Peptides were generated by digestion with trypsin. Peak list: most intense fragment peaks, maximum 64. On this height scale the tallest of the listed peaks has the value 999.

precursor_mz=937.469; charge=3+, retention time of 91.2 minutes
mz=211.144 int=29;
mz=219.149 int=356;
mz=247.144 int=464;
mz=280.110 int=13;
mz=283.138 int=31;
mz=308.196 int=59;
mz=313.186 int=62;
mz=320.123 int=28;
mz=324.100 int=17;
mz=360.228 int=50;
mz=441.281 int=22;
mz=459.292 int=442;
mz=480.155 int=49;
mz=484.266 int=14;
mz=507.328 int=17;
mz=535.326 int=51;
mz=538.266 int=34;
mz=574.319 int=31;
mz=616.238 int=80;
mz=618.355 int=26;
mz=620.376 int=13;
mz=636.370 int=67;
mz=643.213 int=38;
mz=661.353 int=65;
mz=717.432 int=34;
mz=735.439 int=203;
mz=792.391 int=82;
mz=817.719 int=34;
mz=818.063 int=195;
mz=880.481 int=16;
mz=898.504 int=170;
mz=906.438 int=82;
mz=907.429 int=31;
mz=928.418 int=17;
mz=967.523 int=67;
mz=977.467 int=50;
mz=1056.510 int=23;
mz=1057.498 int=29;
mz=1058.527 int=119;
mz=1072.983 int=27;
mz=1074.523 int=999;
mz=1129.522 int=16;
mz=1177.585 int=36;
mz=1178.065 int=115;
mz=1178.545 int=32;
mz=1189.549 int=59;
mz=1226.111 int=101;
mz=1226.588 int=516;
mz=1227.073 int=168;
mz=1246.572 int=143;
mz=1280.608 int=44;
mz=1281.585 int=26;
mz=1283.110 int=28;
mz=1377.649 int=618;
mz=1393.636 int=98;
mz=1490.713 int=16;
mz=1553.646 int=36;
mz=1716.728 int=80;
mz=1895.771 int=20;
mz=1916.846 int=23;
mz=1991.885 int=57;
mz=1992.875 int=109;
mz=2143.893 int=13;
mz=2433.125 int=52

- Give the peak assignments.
  - y4, 459.292
- y5, 574.319
- y6, 661.353
- y7, 792.391
- y8, 906.438
- y9, 977.467
- y10, 1074.523
- y11, 1189.549
- y12, 1246.572
- y13, 1393.636
- y15, 1716.728
- y17, 1916.846
- b2, 247.144
- b3, 360.228
- y4-H2O, 441.281
- y10-H2O, 1056.510
- y10-NH3, 1057.498
- a2, 219.149
- internal-LP, 211.144
- internal-PAN, 283.138
- internal-LPP, 308.196
- internal-PSK, 313.186
- internal-FGD, 320.123
- internal-YC[+57.0215], 324.100
- internal-C[+57.0215]FGD, 480.155
- internal-PPIGGL, 535.326
- internal-PANMSD, 616.238

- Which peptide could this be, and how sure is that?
  VFLPPIGGLTVYC[+57.0215]FGDPANMSDPSKK
Conf.: 99%

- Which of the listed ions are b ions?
  b2 and b3.

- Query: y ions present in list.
  y4, y5, y6, y7, y8, y9, y10, y11, y12, y13, y15 and y17.